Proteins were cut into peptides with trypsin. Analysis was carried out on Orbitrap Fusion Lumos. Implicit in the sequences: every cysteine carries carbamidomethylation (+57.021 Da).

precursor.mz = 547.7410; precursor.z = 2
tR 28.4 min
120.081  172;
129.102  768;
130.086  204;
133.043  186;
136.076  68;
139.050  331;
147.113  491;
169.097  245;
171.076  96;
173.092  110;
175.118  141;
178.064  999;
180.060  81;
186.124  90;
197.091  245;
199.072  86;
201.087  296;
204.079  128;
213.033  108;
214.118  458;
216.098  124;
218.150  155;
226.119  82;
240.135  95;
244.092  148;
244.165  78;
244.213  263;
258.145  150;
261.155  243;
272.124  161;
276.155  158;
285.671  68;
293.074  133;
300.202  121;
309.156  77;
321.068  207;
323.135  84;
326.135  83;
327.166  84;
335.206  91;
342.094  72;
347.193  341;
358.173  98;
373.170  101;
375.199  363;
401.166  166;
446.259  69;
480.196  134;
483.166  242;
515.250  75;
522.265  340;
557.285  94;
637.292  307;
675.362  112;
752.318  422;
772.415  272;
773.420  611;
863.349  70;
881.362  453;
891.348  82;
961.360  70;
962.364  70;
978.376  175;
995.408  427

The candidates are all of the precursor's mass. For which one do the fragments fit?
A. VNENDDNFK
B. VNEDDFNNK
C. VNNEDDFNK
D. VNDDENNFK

Candidate B: VNEDDFNNK.

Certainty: 0.99
Assignments: F immonium at 120.081 | y1-H2O at 129.102 | y1-NH3 at 130.086 | y1 at 147.113 | a2 at 186.124 | b2-NH3 at 197.091 | b2 at 214.118 | y2 at 261.155 | b3-NH3 at 326.135 | y3-NH3 at 358.173 | y3 at 375.199 | y4 at 522.265 | y5 at 637.292 | y6 at 752.318 | y7-H2O at 863.349 | y7 at 881.362 | y8-NH3 at 978.376 | y8 at 995.408